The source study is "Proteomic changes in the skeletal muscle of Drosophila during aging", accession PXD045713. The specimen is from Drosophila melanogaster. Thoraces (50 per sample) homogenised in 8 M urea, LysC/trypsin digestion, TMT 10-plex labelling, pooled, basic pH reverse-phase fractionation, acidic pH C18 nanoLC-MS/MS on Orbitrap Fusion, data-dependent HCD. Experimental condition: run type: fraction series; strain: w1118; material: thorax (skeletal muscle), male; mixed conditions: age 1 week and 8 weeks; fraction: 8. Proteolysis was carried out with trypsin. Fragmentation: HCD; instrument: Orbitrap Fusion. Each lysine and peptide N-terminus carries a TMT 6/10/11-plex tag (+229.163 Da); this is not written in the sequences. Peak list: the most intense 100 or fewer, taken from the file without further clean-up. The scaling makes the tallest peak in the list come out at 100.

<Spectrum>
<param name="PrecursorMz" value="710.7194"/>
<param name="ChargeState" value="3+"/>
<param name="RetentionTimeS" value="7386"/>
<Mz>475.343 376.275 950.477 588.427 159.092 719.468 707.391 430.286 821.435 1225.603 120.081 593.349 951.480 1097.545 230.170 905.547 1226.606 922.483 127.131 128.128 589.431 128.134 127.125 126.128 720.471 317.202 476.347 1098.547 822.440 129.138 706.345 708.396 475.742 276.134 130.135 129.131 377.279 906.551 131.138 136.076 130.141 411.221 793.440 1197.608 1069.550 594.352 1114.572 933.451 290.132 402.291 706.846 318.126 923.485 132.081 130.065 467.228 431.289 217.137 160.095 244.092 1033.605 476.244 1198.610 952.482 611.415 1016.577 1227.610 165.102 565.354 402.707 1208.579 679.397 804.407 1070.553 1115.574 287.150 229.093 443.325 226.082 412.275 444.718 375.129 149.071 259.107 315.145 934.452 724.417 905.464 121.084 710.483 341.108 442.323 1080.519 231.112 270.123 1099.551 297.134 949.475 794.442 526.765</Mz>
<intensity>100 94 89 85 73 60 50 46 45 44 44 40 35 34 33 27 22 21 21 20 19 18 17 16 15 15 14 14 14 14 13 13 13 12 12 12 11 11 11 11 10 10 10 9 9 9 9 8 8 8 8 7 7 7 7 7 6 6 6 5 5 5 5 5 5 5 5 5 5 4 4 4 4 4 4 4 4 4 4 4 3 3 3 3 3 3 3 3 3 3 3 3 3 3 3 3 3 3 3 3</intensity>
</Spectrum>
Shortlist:
1. SIYNNEFQWMLVK - very high
PTMs: only the fixed ones
Formula: C94[13C]8H154N20[15N]2O25S
Theoretical neutral mass: 2129.1385 Da
Mass error: -1.0 ppm
Explained intensity: 90%
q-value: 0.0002
Protein match: GEO13367p1 (Tom6, Q6IGW6)
Position in protein: 13-25
Taxon: Drosophila melanogaster
Measured neutral mass: 2129.136 Da
Order not fixed by the main ion series: none
Marked peaks:
120.081,imm F
121.084,imm F 13C
126.128,tag reporter
127.125,tag reporter
127.131,tag reporter
128.128,tag reporter
128.134,tag reporter
129.131,tag reporter
129.138,tag reporter
130.135,tag reporter
130.141,tag reporter
131.138,tag reporter
136.076,imm Y
159.092,imm W
160.095,imm W 13C
226.082,int NE-H2O
229.093,int NN
230.170,cleaved tag
244.092,int NE
276.134,int FQ
287.150,int QW-CO
290.132,int WM-CO
315.145,int QW
317.202,b1
318.126,int WM
376.275,y1
377.279,y1 13C
402.291,a2
412.275,b2-H2O
430.286,b2
431.289,b2 13C
475.343,y2
476.347,y2 13C
565.354,a3
588.427,y3
589.431,y3 13C
593.349,b3
594.352,b3 13C
679.397,a4
707.391,b4
708.396,b4 13C
719.468,y4
720.471,y4 13C
793.440,a5
794.442,a5 13C
804.407,b5-NH3
821.435,b5
822.440,b5 13C
905.547,y5
906.551,y5 13C
922.483,a6
923.485,a6 13C
933.451,b6-NH3
934.452,b6-NH3 13C
950.477,b6
951.480,b6 13C
952.482,b6 13C2
1016.577,y6-NH3
1033.605,y6
1069.550,a7
1070.553,a7 13C
1080.519,b7-NH3
1097.545,b7
1098.547,b7 13C
1099.551,b7 13C2
1197.608,a8
1198.610,a8 13C
1208.579,b8-NH3
1225.603,b8
1226.606,b8 13C
1227.610,b8 13C2